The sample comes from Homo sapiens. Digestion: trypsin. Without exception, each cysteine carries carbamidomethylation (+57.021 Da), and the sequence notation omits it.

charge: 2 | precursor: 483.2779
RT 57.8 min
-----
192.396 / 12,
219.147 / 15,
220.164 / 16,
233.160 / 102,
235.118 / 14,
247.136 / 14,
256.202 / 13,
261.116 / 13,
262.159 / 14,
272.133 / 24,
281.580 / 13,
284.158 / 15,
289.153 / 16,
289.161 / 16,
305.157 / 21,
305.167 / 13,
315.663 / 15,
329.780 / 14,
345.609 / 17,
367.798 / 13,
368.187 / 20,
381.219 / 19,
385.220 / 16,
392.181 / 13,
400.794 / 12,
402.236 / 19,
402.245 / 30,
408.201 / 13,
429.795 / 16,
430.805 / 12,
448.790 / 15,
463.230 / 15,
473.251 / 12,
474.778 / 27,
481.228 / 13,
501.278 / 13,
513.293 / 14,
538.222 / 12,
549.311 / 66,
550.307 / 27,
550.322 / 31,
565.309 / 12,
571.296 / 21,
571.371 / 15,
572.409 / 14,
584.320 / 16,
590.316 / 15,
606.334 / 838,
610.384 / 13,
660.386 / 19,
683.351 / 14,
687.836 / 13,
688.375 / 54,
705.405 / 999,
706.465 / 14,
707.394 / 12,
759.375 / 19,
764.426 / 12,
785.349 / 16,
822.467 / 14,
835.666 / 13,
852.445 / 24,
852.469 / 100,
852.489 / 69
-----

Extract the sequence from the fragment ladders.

Neutral mass 964.541 Da (precursor m/z 483.2779, 2+).

y-ion ladder, read starting at the C-terminus, from H2O plus a proton (19.018):
y2 289.161: +270.143 = a gap that may be N + R (this step gives no order)
y3 402.245: +113.084 = L/I
y4 549.311: +147.066 = F
y5 606.334: +57.023 = G
y6 705.405: +99.071 = V
y7 852.469: +147.064 = F
Difference between MH+ and the last y ion: 113.08 = L/I

Partial sequence: LFVGFL<270.143>. Read L as L or I.

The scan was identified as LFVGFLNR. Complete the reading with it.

The gap of 270.143 is NR, calculated 270.144.
The peptide's calculated mass is 964.549 Da.

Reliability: 99%
Fragment ions:
ion	m/z
y2-NH3	272.13
y2	289.16
y3-NH3	385.22
y3	402.25
y4	549.31
y5	606.33
y6-NH3	688.38
y6	705.41
y7	852.47